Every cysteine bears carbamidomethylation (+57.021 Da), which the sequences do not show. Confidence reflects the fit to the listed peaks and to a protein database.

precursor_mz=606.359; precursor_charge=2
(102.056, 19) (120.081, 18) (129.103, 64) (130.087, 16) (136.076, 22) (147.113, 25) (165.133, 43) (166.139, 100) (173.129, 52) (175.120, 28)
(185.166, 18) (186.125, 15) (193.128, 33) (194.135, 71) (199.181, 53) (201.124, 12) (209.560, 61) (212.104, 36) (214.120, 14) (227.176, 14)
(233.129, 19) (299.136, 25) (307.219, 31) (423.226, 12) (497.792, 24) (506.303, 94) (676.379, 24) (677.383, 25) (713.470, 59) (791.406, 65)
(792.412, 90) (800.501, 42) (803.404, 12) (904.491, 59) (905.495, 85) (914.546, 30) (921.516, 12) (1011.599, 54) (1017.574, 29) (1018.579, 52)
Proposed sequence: SLPNSPSLLKR
Confidence: confident, 99%
Molecular formula: C53H94N16O16
Calculated monoisotopic mass: 1210.7034 Da
Backbone bonds with an ion: 5 of 10
Observed mass: 1210.703 Da
Fragment assignments: 175.120 (y1); 713.470 (y6); 800.501 (y7); 914.546 (y8); 1011.599 (y9); 506.303 (y9++); 201.124 (b2); 497.792 (y9-NH3++); 173.129 (a2); 299.136 (PNS internal)

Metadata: Sample organism: Drosophila melanogaster. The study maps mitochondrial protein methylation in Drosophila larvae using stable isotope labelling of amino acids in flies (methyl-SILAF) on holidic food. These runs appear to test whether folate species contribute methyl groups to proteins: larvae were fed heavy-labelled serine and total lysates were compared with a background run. The protease here was trypsin. The method of fragmentation was HCD.